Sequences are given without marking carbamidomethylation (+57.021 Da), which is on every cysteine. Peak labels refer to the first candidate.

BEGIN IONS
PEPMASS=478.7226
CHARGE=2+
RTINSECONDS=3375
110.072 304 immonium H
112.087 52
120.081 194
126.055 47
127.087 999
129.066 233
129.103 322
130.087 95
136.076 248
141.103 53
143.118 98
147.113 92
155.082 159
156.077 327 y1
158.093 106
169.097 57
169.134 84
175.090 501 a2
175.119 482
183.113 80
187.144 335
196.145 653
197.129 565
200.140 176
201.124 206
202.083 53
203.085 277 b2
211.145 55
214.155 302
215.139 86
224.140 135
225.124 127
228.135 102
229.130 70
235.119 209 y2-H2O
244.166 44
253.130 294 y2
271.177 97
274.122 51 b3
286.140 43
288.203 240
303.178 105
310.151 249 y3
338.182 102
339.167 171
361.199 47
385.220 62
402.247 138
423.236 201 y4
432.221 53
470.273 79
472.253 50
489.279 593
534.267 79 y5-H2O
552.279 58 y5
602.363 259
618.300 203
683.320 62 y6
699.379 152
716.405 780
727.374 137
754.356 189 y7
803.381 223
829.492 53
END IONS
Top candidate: AMAMELGPH (99%)
PTMs: none
Chemical formula: C40H65N11O12S2
Precursor mass error: +5.3 ppm
Cleavages seen: 7 of 8
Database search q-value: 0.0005
Source protein: Carbonyl reductase [NADPH] 2 (Cbr2, P08074)
Position in protein: 162-170
Stretches of unproven order: A1-M2

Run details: Organism(s): Mus musculus. Sample conditions: strain: C57BL/6J; material: isolated lung alveolar type 2 cells; genotype: wild type (WT/CreERT). The protease here was trypsin. The fragmentation method was HCD, and the measurements were made on Q Exactive HF.